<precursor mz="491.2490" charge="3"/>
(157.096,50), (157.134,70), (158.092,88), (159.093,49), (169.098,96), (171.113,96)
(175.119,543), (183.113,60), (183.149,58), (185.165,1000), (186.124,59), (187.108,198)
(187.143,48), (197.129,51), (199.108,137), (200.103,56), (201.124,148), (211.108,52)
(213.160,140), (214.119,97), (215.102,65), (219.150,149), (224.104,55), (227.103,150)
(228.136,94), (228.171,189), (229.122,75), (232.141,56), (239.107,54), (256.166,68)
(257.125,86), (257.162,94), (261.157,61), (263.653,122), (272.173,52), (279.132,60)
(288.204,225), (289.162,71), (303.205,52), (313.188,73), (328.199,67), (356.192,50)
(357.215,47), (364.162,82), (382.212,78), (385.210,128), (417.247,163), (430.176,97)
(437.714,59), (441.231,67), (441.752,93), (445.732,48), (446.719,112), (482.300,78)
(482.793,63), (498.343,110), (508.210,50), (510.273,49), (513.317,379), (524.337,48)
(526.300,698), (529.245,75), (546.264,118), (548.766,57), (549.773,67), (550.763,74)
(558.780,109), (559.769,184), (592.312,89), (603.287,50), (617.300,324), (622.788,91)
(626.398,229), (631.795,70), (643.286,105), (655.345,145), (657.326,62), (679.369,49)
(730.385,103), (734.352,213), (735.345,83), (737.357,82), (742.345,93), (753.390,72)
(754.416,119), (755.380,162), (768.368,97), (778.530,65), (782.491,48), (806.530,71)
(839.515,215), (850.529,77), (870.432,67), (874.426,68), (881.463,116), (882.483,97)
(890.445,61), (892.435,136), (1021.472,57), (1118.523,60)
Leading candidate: M[Oxidation]NPAVNVLAQENR (high)
PTMs: oxidation on M1
Elemental formula: C60H102N20O21S
Theoretical neutral mass: 1470.7249 Da
Share of listed intensity explained: 13%
Bond coverage: 8 of 12
Protein: E1 ubiquitin-activating enzyme (A0A8R2AJ07)
Species: Bombyx mori
Precursor neutral mass: 1470.725 Da
Order not shown by the fragments: M1-A4, Q10-E11
Peak labels: y1+ 175.12; y2+ 289.16; y4+ 546.26; y5+ 617.30; y6+ 730.39; b4+ 430.18; b5+ 529.25; b6+ 643.29; y1-NH3+ 158.09

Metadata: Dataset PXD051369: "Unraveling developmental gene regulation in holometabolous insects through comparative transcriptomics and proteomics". Derived from Bombyx mori. Conditions of this sample: material: whole animal; time: egg, freshly laid (white); stage: egg. The peptides result from digestion with trypsin. Spectra were recorded on Orbitrap Exploris 480 using HCD fragmentation.